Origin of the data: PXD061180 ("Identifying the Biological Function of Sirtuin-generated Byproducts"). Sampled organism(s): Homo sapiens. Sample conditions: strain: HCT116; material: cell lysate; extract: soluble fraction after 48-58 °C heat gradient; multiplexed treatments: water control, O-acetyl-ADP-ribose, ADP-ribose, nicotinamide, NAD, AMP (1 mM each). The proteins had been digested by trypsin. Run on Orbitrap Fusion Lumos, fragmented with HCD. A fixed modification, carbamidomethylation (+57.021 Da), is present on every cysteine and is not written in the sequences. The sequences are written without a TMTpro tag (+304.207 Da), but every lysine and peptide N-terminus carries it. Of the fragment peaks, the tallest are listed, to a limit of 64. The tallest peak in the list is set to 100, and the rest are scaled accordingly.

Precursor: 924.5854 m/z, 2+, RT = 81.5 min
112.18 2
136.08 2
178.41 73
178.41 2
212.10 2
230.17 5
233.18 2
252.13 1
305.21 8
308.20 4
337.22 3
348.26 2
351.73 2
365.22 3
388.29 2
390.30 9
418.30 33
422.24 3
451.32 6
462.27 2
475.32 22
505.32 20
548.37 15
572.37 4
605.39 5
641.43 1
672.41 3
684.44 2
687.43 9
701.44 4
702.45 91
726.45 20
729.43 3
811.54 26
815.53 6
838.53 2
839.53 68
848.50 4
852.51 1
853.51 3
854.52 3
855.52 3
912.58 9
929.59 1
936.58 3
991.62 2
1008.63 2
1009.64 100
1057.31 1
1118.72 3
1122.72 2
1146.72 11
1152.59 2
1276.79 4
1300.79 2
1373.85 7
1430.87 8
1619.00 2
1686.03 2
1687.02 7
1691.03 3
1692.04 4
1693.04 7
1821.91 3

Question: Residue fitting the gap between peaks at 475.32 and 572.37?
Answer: The separation is 97.05, consistent with proline (P) at residue mass 97.05.

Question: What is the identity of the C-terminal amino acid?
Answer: K = lysine.

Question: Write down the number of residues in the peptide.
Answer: It has 13 residues.

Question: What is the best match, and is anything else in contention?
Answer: LGPPGLPPLPGPK - 99%

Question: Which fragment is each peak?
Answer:
mz,ion
451.32,y(1)
548.37,y(2)
605.39,y(3)
702.45,y(4)
815.53,y(5)
912.58,y(6)
1009.64,y(7)
505.32,y(7)^2+
1122.72,y(8)
1276.79,y(10)
1373.85,y(11)
687.43,y(11)^2+
1430.87,y(12)
418.30,b(1)
475.32,b(2)
572.37,b(3)
726.45,b(5)
839.53,b(6)
936.58,b(7)
1146.72,b(9)
1300.79,b(11)
684.44,y(4)-H2O
390.30,a(1)
811.54,a(6)
1118.72,a(9)
252.13,int. GPP
308.20,int. LPP
365.22,int. PPGL
462.27,int. PPGLP
305.21,tag ion

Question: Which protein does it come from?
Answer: Isoform 5 of Splicing factor 1 (SF1, Q15637-5), residues 13 to 25.

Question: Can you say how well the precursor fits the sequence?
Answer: The calculated m/z comes out at 924.5838, for an error of +1.8 ppm.

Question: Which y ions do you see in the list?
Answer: y1, y2, y3, y4, y5, y6, y7, y8, y10, y11 and y12.

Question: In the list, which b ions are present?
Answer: b1, b2, b3, b5, b6, b7, b9 and b11.